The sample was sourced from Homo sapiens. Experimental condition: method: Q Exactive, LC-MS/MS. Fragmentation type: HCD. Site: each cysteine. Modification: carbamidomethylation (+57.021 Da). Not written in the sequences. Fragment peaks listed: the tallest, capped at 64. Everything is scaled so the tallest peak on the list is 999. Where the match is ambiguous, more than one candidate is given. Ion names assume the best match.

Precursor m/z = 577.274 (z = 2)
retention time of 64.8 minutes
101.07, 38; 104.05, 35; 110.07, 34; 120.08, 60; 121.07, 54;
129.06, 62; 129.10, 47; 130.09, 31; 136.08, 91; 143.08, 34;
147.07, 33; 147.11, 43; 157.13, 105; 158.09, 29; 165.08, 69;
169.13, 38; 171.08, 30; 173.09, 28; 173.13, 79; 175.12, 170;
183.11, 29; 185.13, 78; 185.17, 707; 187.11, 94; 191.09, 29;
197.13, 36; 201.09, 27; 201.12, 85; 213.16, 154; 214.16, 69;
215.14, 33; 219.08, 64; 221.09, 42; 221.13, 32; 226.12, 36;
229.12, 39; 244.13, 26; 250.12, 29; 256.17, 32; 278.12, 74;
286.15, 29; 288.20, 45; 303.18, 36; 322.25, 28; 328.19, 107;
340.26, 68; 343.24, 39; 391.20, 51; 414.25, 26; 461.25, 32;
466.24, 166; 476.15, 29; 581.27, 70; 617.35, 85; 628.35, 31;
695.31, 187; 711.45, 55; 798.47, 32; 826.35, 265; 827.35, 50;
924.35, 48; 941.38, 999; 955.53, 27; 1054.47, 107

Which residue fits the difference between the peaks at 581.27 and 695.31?
The spacing of 114.04 matches asparagine (N), whose residue mass is 114.04.

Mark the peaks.
  175.12 y1 +R
  303.18 y2 +Q
  466.24 y3 +Y
  581.27 y4 +D
  695.31 y5 +N
  826.35 y6 +M
  941.38 y7 +D
  1054.47 y8 +I
  213.16 b2 +VI
  328.19 b3 +D
  158.09 y1-NH3
  286.15 y2-NH3
  924.35 y7-NH3
  185.17 a2
  201.12 int. ID-CO
  229.12 int. ID
  476.15 int. DMND
  101.07 imm Q
  104.05 imm M
  136.08 imm Y

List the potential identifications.
VIDMNDYQR (99%)

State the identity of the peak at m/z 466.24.
At m/z 466.24 the ion is y3, which denotes the last 3 residues (YQR), charge 1+.